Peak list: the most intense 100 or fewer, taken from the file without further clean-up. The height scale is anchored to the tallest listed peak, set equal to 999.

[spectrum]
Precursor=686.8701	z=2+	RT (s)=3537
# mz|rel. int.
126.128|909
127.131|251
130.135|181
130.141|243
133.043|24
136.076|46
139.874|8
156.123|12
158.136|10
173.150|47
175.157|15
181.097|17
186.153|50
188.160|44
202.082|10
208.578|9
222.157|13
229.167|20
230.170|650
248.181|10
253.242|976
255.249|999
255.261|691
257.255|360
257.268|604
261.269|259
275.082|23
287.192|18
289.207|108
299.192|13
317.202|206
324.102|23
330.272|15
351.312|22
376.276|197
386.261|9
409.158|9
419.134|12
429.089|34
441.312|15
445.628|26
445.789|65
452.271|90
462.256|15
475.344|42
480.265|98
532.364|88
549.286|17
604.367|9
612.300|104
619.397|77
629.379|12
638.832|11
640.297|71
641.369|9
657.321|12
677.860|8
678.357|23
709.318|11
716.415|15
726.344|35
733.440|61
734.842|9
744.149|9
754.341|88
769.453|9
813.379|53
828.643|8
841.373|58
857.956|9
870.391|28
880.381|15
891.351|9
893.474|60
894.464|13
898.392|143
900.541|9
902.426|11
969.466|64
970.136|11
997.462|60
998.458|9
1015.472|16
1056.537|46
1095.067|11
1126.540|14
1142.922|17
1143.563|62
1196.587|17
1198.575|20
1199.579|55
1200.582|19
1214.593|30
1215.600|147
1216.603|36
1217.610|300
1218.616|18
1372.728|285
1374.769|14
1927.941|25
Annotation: tag reporter = 126.128 | tag reporter = 127.131 | tag reporter = 130.135 | tag reporter = 130.141 | Imm-C(cam) = 133.043 | Imm-Y = 136.076 | tag ion = 230.170 | a1 = 289.207 | b1 = 317.202 | y1 = 376.276 | internal C[+57.0215]NSG = 419.134 | a2 = 452.271 | b2-H2O = 462.256 | y2 = 475.344 | b2 = 480.265 | y3 = 532.364 | a3 = 612.300 | y4 = 619.397 | b3 = 640.297 | precursor-H2O++ = 677.860 | precursor-NH3++ = 678.357 | y5-NH3 = 716.415 | a4 = 726.344 | y5 = 733.440 | b4 = 754.341 | a5 = 813.379 | b5 = 841.373 | b6-H2O = 880.381 | y6 = 893.474 | b6 = 898.392 | a7 = 969.466 | b7 = 997.462 | b7 M+1 = 998.458 | y7 = 1056.537 | precursor = 1372.728
Best match: [+229.1629]-SYC[+57.0215]NSGVK[+229.1629]
Est. probability: 99%
Molecular formula: C53[13C]8H99N13[15N]2O18S
Mass error: +2.5 ppm
Intensity explained: 45%
Cleavages seen: 7 of 7
Measured neutral mass: 1371.726 Da
Order not fixed by the main ion series: none

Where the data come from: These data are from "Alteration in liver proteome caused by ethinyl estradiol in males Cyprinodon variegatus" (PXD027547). organism=Cyprinodon variegatus. The sample: run type: fraction series; material: liver; sex: male; TMT mix: 5 ethinyl estradiol 100 ng/L pools and 5 solvent control (DMSO) pools; time: 7 days exposure. Proteins were cut into peptides with trypsin. Measurements were performed with LTQ Orbitrap Elite as the instrument.